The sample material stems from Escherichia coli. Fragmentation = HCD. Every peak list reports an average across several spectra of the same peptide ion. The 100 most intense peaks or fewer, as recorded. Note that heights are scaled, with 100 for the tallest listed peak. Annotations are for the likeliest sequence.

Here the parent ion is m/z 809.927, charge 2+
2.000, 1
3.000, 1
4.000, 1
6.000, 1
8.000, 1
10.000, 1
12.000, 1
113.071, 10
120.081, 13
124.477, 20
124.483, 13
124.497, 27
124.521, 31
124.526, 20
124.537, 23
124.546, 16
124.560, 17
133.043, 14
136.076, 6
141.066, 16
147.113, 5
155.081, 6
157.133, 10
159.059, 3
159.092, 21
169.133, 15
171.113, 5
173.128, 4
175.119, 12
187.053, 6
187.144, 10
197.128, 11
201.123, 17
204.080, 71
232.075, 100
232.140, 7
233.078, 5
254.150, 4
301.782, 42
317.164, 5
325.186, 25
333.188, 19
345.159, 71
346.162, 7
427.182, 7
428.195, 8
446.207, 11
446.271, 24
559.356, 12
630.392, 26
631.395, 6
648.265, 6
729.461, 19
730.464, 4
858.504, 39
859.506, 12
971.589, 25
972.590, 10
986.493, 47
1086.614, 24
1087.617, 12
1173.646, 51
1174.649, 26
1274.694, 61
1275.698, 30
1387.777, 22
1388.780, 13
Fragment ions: 175.119 is y1 | 232.140 is y2 | 333.188 is y3 | 446.271 is y4 | 559.356 is y5 | 630.392 is y6 | 729.461 is y7 | 858.504 is y8 | 971.589 is y9 | 1086.614 is y10 | 1173.646 is y11 | 1274.694 is y12 | 1387.777 is y13 | 232.075 is b2 | 345.159 is b3 | 446.207 is b4 | 648.265 is b6 | 428.195 is b4-H2O | 133.043 is a1 | 204.080 is a2 | 317.164 is a3 | 171.113 is int(VA) | 233.078 is b2+i | 346.162 is b3+i | 631.395 is y6+i | 730.464 is y7+i | 859.506 is y8+i | 972.590 is y9+i | 1087.617 is y10+i | 1174.649 is y11+i | 1275.698 is y12+i | 1388.780 is y13+i
Candidates:
1. C[Carbamidomethyl]ALTSDIEVAIITGR, 99%
Modified residues: carbamidomethylation on C1; Explained intensity: 63%; Bond coverage: 13 of 14; Protein match: 3-deoxy-D-manno-octulosonate 8-phosphate phosphatase KdsC (kdsC, P0ABZ4); Species: Escherichia coli; Order not fixed by the main ion series: C1-A2